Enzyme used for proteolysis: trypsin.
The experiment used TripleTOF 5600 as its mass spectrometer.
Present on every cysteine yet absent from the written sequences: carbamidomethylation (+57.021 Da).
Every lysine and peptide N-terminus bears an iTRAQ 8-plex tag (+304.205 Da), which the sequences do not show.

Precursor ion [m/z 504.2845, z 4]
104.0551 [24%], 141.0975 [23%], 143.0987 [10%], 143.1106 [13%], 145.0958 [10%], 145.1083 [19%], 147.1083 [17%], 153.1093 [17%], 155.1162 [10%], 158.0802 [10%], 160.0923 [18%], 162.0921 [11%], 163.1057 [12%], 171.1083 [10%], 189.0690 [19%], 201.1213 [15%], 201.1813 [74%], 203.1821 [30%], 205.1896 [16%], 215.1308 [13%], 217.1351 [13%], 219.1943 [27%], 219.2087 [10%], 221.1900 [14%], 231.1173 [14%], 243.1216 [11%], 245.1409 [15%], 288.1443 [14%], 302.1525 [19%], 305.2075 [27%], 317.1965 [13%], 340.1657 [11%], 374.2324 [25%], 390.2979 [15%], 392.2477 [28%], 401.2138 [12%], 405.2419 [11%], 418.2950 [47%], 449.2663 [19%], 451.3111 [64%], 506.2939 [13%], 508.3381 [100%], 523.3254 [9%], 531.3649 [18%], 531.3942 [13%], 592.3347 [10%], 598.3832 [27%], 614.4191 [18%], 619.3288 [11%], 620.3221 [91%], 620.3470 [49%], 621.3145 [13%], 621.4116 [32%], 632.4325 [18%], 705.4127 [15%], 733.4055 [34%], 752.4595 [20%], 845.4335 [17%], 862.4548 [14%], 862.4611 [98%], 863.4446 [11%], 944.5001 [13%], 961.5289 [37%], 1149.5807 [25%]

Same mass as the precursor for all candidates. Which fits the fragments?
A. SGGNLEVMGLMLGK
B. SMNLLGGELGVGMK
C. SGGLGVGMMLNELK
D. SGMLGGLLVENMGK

A - SGGNLEVMGLMLGK.

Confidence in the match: 99%
Peaks accounted for: 451.31: y1 | 508.34: y2 | 621.41: y3 | 752.46: y4 | 392.25: b1 | 449.27: b2 | 506.29: b3 | 620.32: b4 | 733.41: b5 | 862.45: b6 | 961.53: b7 | 1149.58: b9 | 845.43: b6-NH3 | 944.50: b7-NH3 | 592.33: a4 | 705.41: a5 | 302.15: internal MGL | 104.06: immonium M